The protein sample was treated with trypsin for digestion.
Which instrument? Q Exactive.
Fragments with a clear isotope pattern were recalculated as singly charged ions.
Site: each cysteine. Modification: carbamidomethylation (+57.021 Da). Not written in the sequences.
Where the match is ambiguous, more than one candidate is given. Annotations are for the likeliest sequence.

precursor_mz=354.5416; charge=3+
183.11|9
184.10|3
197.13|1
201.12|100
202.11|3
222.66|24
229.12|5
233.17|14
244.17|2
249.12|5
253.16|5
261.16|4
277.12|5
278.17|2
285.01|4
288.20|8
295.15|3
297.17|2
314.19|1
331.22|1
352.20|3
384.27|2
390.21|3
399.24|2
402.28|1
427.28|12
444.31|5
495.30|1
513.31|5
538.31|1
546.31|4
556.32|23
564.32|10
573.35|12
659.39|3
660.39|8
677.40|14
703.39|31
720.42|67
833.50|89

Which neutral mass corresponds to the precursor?
With 1.00728 as the proton mass, (m/z − 1.00728) × 3 = 1060.603 Da.

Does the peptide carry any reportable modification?
None to report.

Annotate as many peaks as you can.
y2 331.22
y3 444.31
y3^2+ 222.66
y4 573.35
y5 720.42
y6 833.50
b2 229.12
y2-17 314.19
y3-17 427.28
y4-17 556.32
y4-18^2+ 278.17
y5-17 703.39
y5-17^2+ 352.20
a2 201.12
IF-28 internal 233.17
FE-28 internal 249.12
IF internal 261.16
FE internal 277.12
IFE internal 390.21
ELR internal 399.24

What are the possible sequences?
DIIFELRR (confidence 0.99)